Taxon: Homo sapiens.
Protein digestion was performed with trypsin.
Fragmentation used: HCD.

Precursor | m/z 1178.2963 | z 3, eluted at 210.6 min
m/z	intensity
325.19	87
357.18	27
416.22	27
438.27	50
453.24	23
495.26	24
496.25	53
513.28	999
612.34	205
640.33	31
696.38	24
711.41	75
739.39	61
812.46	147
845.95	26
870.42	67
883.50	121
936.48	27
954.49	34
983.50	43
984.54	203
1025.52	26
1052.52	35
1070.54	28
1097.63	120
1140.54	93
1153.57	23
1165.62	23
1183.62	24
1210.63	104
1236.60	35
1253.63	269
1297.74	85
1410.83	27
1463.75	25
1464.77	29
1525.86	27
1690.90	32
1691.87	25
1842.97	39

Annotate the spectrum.
y(4) at 416.22 | y(5) at 513.28 | y(6) at 612.34 | y(7) at 711.41 | y(8) at 812.46 | y(9) at 883.50 | y(10) at 984.54 | y(11) at 1097.63 | y(13) at 1297.74 | y(14) at 1410.83 | y(15) at 1525.86 | y(18) at 1842.97 | b(5) at 640.33 | b(6) at 739.39 | b(9) at 954.49 | b(10) at 1025.52 | b(11) at 1140.54 | b(12) at 1253.63 | b(14) at 1463.75 | b(16) at 1690.90 | b(16)(2+) at 845.95 | y(5)-H2O at 495.26 | y(5)-NH3 at 496.25 | b(9)-H2O at 936.48 | b(12)-NH3 at 1236.60 | b(22)-NH3(2+) at 1153.57 | PIN internal at 325.19 | IPIN internal at 438.27

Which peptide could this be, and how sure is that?
(+43.01)-MSHLKVGSAADIPINISETDLSLLTATVVPPSGR
Probability: 0.98
Not ruled out: none

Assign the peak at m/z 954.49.
You are looking at b(9) at m/z 954.49, which corresponds to the first 9 residues (MSHLKVGSA), charge 1+.

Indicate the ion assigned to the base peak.
It is y(5) at m/z 513.28: the last 5 residues (PPSGR), charge 1+.

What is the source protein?
Filamin-A (FLNA, P21333), residues 1960 to 1993.